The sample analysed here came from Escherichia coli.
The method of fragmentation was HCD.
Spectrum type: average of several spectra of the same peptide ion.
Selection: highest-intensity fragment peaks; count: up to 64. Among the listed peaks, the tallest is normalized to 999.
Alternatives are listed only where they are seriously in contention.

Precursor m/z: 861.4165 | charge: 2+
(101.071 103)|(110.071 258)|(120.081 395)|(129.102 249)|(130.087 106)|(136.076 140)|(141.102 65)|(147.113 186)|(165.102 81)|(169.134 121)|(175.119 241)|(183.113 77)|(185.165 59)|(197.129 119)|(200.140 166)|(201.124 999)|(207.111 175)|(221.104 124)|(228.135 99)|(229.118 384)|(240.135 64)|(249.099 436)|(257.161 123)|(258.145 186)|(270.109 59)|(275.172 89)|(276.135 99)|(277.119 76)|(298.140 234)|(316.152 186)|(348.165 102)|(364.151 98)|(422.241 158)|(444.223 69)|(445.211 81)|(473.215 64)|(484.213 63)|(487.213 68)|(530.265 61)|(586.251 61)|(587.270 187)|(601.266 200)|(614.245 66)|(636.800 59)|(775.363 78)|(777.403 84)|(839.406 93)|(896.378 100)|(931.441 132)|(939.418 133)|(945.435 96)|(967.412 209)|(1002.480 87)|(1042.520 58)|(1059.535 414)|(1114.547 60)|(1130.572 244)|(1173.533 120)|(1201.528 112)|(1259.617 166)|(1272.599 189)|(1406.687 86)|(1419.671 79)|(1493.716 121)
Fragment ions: [(101.071, "immonium Q"), (110.071, "immonium H"), (120.081, "immonium F"), (129.102, "y1-H2O"), (130.087, "y1-NH3"), (147.113, "y1"), (201.124, "a2"), (229.118, "b2"), (257.161, "y2-H2O"), (258.145, "y2-NH3"), (275.172, "y2"), (276.135, "int FQ"), (298.140, "b3-H2O"), (316.152, "b3"), (422.241, "y3"), (445.211, "b4-H2O"), (586.251, "a5"), (601.266, "b11++"), (614.245, "b5"), (896.378, "b8"), (939.418, "a9"), (967.412, "b9"), (1173.533, "a11"), (1201.528, "b11"), (1259.617, "y11"), (1406.687, "y12"), (1493.716, "y13")]
Best match: DISFEAPNAPHVFQK with a sodium ion in place of a proton (+21.982 Da); the site is not settled
Confidence: near certain
Not ruled out: -
Protein: Protein-export protein SecB (secB, P0AG86); Location: 20-34; Organism: Escherichia coli